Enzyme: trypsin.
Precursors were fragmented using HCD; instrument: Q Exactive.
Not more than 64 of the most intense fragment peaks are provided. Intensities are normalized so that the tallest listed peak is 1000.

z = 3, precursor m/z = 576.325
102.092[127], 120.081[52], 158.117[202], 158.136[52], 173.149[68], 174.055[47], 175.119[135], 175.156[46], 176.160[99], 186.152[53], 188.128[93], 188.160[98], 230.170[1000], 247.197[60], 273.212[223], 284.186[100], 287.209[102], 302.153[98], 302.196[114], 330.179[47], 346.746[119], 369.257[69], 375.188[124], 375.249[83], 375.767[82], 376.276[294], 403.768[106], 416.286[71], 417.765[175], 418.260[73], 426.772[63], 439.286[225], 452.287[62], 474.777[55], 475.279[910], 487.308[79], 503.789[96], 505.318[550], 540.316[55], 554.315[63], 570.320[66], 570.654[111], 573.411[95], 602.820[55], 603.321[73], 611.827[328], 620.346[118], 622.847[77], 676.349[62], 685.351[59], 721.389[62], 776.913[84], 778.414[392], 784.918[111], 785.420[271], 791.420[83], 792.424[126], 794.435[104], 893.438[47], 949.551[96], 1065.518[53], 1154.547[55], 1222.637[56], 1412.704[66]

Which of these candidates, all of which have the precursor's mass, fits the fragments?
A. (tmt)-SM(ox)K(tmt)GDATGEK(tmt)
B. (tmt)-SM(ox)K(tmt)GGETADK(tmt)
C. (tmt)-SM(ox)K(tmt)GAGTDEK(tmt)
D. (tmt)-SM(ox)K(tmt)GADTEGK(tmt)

C, i.e. (tmt)-SM(ox)K(tmt)GAGTDEK(tmt). Counting the matched b and y ions gives 5 for A, 3 for B, 12 for C and 5 for D.

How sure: 0.98
What each peak is: 230.170 tag ion, 376.276 y1, 475.279 b5++, 487.308 y2-H2O, 503.789 b6++, 505.318 y2, 554.315 b7++, 570.320 prec-H2O+++, 570.654 prec-NH3+++, 602.820 b8-H2O++, 603.321 y3-NH3, 611.827 b8++, 620.346 y3, 676.349 b9++, 721.389 y4, 778.414 y5, 949.551 b5, 1222.637 b8